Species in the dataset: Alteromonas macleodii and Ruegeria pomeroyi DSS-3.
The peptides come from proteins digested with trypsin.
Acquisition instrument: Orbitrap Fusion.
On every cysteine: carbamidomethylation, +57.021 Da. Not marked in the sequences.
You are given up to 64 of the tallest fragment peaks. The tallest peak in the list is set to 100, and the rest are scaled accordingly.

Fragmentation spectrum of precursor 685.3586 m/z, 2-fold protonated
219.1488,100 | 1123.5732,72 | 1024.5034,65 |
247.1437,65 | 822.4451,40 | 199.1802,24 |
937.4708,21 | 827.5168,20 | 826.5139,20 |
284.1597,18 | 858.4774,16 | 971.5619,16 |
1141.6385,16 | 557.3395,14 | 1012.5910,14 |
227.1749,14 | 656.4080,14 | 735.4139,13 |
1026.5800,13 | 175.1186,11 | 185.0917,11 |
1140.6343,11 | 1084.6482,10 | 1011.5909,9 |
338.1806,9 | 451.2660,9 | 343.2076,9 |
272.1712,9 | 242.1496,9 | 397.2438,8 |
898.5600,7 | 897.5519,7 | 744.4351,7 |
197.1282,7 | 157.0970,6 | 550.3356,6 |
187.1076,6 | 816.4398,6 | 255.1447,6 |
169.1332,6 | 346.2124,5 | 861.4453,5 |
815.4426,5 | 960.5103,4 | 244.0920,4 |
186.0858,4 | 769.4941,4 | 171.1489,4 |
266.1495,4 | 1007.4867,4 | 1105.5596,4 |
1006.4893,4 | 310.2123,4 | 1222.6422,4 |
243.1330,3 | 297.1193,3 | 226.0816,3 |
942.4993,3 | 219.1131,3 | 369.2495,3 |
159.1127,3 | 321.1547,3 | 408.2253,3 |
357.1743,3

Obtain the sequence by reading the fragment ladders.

A precursor at m/z 685.3586 with charge 2+ means a neutral mass of 1368.703 Da.

y series, reading in from the C-terminus, initial value water plus a proton (19.018):
y2 338.1806: +319.1628 = a gap that fits R + Y (order open)
y3 451.2660: +113.0854 = L/I
y4 550.3356: +99.0696 = V
y6 735.4139: +185.0783 = a gap that fits A + N, or G + Q (order open)
y7 822.4451: +87.0312 = S
y8 937.4708: +115.0257 = D
y9 1024.5034: +87.0326 = S
y10 1123.5732: +99.0698 = V
y11 1222.6422: +99.0690 = V
Last y ion to whole peptide (MH+): 147.07 = F

b ions, from the N-terminus, starting at a proton (1.007):
b2 247.1437: +246.1364 = a gap that fits F + V (order open)
b3 346.2124: +99.0687 = V

Sequence with mass gaps: FVVSDS<185.0783>VL<319.1628>. L = Leu or Ile.

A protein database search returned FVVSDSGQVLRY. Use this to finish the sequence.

- GQ: calculated 185.080, observed 185.0783
- RY: calculated 319.164, observed 319.1628
Peptide mass: 1368.704 Da (calculated).

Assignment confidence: very strong
Peak labels: internal-VS-CO = 159.1127, internal-GQ = 186.0858, internal-VS = 187.1076, a2 = 219.1488, b2 = 247.1437, y2-NH3 = 321.1547, y2 = 338.1806, b3 = 346.2124, y3 = 451.2660, y4 = 550.3356, y6 = 735.4139, y7 = 822.4451, y8 = 937.4708, y9-H2O = 1006.4893, y9-NH3 = 1007.4867, y9 = 1024.5034, y10-H2O = 1105.5596, y10 = 1123.5732, y11 = 1222.6422
Looks chimeric with: ILENAGLVTIAPR (2+), giving y1 = 175.1186, b2 = 227.1749, y2 = 272.1712, y3 = 343.2076, y5 = 557.3395, y6 = 656.4080, y7 = 769.4941, y8 = 826.5139, y9 = 897.5519, y10 = 1011.5909, y11 = 1140.6343